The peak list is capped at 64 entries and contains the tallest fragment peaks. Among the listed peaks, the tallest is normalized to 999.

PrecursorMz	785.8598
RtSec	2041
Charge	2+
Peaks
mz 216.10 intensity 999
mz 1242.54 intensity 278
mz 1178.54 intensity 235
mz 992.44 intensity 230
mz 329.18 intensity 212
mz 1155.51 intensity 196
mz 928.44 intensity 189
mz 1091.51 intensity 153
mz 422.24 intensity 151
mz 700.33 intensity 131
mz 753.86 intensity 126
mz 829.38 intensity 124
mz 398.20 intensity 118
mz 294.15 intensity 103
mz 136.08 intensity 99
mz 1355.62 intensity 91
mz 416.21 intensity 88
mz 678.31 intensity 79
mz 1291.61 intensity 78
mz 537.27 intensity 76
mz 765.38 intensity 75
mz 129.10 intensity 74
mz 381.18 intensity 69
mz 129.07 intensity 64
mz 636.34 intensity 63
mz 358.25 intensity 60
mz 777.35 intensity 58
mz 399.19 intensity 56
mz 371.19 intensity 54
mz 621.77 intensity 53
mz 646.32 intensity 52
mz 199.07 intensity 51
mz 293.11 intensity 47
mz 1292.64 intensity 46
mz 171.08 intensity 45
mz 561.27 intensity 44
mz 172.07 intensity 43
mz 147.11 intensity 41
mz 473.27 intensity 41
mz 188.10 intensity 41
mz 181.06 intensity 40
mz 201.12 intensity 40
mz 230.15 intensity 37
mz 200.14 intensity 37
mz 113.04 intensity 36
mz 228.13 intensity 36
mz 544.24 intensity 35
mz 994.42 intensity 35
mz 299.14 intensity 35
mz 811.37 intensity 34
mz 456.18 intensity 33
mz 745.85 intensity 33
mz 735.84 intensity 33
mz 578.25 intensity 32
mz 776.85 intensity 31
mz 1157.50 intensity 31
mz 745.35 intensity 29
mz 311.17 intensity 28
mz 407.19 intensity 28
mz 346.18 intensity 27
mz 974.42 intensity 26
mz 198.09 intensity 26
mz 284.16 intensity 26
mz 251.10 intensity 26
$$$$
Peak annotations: 216.10 (b2+); 1242.54 (y9+); 1178.54 (y9-CH4SO+); 992.44 (y7+); 329.18 (b3+); 1155.51 (y8+); 928.44 (y7-CH4SO+); 1091.51 (y8-CH4SO+); 422.24 (y3+); 700.33 (y5+); 753.86 (parent-CH4SO++); 829.38 (y6+); 398.20 (b4-H2O+); 294.15 (y2+); 136.08 (immonium Y); 1355.62 (y10+); 416.21 (b4+); 678.31 (y10++); 537.27 (y4+); 765.38 (y6-CH4SO+); 129.10 (y1-H2O+); 636.34 (y5-CH4SO+); 358.25 (y3-CH4SO+); 777.35 (parent-NH3++); 399.19 (b4-NH3+); 621.77 (y9++); 646.32 (y10-CH4SO++); 199.07 (b2-NH3+); 293.11 (internal YE); 561.27 (b5-H2O+); 147.11 (y1+); 473.27 (y4-CH4SO+); 188.10 (a2+); 201.12 (internal LS); 230.15 (y2-CH4SO+); 200.14 (internal NL-CO); 228.13 (internal NL); 811.37 (y6-H2O+); 456.18 (internal YYE); 578.25 (y8++); 776.85 (parent-H2O++); 311.17 (b3-H2O+); 407.19 (internal YDK); 198.09 (b2-H2O+); 251.10 (internal SY)
Proposed peptide: TNLSYYEYDKM(+15.99)K 0.99
Elemental formula: C70H103N15O24S; Calculated mass: 1569.7021 Da; Error: +1.9 ppm; Matched intensity: 86%; Bond coverage: 10 of 11; Precursor neutral mass: 1569.705 Da

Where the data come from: This sample is of Homo sapiens origin. Proteins were proteolysed with trypsin. Fragmentation used: HCD.